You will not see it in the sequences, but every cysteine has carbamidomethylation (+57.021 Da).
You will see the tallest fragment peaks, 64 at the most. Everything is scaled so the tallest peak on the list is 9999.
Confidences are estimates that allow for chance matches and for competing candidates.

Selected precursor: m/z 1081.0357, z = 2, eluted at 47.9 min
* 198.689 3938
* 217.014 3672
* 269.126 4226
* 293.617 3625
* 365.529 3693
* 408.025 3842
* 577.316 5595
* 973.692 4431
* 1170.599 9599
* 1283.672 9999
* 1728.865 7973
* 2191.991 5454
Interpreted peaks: b4-H2O 269.126, y5 577.316, y10 1170.599, y11 1283.672
Hits:
1. AGTGFSDEILSTLYETLSEK, low, 60%
Measured neutral mass: 2160.057 Da

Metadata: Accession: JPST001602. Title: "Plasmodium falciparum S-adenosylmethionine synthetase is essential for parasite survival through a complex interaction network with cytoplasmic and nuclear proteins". Sample details: organism: Plasmodium falciparum; strain: NF54; extract: streptavidin pull-down of biotinylated proteins; method: nanoLC-MS/MS Orbitrap Exploris 480 DDA positive mode. The peptides come from proteins digested with trypsin. Peptides were fragmented with HCD.